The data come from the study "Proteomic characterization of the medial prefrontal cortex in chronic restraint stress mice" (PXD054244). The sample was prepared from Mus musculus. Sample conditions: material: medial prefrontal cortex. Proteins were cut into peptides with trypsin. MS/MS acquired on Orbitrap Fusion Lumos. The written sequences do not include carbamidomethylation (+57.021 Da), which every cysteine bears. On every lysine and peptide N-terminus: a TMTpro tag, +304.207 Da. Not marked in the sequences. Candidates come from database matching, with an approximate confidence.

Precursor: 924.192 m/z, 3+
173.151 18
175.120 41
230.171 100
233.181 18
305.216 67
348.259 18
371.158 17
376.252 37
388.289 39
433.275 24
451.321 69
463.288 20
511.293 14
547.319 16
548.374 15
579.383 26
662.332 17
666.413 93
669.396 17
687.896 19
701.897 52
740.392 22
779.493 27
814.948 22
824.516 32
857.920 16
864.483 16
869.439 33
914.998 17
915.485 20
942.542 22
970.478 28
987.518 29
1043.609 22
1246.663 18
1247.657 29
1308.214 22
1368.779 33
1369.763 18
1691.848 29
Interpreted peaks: {"305.216": "whole tag", "348.259": "a1", "376.252": "b1", "451.321": "y1", "463.288": "b2", "579.383": "y2", "666.413": "y3", "701.897": "b7 2+", "740.392": "b4", "779.493": "y4", "814.948": "b9 2+", "864.483": "b10 2+", "869.439": "b5", "914.998": "b11 2+", "942.542": "y5", "970.478": "b6", "987.518": "b12-H2O 2+", "1043.609": "y6", "1368.779": "y9"}
Likeliest peptide: ASYNETKPEVTYISQK
How sure: 0.99
Molecular formula: C106[13C]21H203N23[15N]6O38
Theoretical neutral mass: 2769.5370 Da
Cleavages seen: 13 of 15
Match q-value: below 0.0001
Protein: Testis-expressed protein 2 (Tex2, Q6ZPJ0)
Measured neutral mass: 2769.554 Da
Stretches of unproven order: Y3-N4, P8-E9